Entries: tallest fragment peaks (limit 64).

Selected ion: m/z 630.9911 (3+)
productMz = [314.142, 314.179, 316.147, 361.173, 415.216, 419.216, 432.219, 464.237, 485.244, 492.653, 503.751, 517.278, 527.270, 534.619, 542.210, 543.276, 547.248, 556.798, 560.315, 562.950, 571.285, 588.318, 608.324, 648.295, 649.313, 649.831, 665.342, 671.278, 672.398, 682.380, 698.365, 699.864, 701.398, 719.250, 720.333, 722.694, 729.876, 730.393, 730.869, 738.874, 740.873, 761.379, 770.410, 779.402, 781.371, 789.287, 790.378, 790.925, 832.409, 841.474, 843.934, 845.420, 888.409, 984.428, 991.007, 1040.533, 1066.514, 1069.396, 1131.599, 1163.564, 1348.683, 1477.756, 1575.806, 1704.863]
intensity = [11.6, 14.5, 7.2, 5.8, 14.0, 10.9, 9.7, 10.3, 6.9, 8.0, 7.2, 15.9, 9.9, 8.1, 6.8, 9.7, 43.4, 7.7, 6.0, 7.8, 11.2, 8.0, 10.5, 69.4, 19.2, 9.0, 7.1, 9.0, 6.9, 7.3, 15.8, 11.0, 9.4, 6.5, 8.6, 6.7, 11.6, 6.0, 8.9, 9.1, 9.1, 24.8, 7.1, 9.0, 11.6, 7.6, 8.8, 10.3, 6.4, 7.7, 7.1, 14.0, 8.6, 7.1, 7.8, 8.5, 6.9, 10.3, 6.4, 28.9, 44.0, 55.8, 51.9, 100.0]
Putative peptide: SVEVQGKPFSAITDAEGR (confident, 99%)
Formula: C81H131N23O29; Calculated monoisotopic mass: 1889.9483 Da; Explained intensity: 51%; Bonds covered: 11 of 17; Source protein: TonB-linked outer membrane protein, SusC/RagA family (SAMN05444388_12128, A0A1M5VZ16); Position in protein: 41-58; Neutral mass: 1889.951 Da; Order taken from the database: S1-V2, G6-K7, F9-S10, A15-R18
Matched peaks: int. QGK at 314.179 | b3 at 316.147 | b4 at 415.216 | y4 at 432.219 | b5 at 543.276 | y5 at 547.248 | b11-H2O^2 at 556.798 | y6 at 648.295 | y14-H2O^2 at 729.876 | y14^2 at 738.874 | y7 at 761.379 | y15-H2O^2 at 779.402 | y8 at 832.409 | y16-H2O^2 at 843.934 | y10 at 1066.514 | y11 at 1163.564 | y13 at 1348.683 | y15 at 1575.806 | y16 at 1704.863

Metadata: This one is from Flavobacterium johnsoniae. Recorded for this sample: medium: CYE medium. Protease: trypsin. Acquisition was done on timsTOF Pro.